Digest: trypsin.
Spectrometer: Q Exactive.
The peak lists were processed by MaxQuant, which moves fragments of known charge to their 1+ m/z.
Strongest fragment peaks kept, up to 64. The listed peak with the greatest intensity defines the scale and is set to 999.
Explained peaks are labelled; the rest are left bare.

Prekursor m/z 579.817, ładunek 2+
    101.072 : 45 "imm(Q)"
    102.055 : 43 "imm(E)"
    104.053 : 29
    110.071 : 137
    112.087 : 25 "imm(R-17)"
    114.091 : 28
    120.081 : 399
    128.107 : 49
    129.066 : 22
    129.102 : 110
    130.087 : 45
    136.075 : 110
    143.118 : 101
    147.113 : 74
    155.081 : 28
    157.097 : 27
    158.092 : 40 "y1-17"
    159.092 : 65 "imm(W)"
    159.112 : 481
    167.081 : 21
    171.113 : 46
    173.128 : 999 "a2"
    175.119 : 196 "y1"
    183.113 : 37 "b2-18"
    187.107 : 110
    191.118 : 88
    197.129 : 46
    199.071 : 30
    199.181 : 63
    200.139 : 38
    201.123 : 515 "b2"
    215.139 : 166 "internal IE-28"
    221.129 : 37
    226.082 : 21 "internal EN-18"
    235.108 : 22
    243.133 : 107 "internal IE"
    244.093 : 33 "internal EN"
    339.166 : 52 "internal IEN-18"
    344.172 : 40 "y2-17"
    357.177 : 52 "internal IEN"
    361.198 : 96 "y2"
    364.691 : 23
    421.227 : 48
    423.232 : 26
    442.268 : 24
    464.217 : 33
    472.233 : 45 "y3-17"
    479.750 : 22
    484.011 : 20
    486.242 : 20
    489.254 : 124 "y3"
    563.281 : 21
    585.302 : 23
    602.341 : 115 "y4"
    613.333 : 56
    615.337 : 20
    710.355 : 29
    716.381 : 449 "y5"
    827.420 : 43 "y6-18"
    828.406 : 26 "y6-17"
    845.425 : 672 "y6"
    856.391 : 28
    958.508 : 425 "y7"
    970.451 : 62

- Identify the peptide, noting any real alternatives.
  SLIENLQWR
ID confidence: 99%

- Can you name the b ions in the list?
  b2.

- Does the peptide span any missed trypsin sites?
  None were missed.

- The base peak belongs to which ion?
  The m/z 173.128 peak is a2, meaning the first 2 residues (SL), charge 1+, minus CO.